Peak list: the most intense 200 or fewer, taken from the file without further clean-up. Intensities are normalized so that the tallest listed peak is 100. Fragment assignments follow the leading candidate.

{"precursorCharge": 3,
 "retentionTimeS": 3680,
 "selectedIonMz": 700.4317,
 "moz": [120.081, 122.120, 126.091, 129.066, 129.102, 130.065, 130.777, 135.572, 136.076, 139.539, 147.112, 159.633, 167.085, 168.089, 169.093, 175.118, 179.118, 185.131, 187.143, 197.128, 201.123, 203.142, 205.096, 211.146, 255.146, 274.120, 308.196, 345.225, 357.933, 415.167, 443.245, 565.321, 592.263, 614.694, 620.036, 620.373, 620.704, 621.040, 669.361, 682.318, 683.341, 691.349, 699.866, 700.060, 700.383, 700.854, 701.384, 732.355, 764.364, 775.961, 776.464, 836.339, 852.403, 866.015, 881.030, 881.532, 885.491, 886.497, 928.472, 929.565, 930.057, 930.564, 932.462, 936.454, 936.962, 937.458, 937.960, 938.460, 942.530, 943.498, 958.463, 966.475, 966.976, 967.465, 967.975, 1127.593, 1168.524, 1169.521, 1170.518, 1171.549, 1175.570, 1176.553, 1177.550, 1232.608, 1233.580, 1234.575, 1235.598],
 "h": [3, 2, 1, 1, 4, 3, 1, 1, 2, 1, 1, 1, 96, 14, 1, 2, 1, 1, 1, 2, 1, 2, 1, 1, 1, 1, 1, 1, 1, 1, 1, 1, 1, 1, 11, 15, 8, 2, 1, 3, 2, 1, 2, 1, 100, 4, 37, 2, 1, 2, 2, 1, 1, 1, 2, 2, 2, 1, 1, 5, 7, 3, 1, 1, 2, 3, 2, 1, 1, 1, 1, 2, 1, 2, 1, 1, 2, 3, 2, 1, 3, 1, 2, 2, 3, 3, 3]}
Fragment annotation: {"120.081": "imm F", "129.102": "y1-H2O", "147.112": "y1", "620.036": "y17^3+", "620.373": "y11^2+", "775.961": "y14^2+", "776.464": "y14^2+ iso1", "881.030": "y16^2+", "881.532": "y16^2+ iso1", "885.491": "y7", "886.497": "y7 iso1", "929.565": "y17^2+", "942.530": "y8"}
Sequence: KLPPLPLTLALGAFLNHRK - probable, 90%
Elemental formula: C100H167N27O22
Theoretical neutral mass: 2098.2779 Da
Explained intensity: 13%
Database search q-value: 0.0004
Organism: Homo sapiens
Order taken from the database: K1-L2, P4-L5, P6-T8, L9-L11, A13-R18

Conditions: The sample was obtained from Homo sapiens. The protease here was trypsin. Spectra were recorded on Orbitrap Fusion Lumos using HCD fragmentation.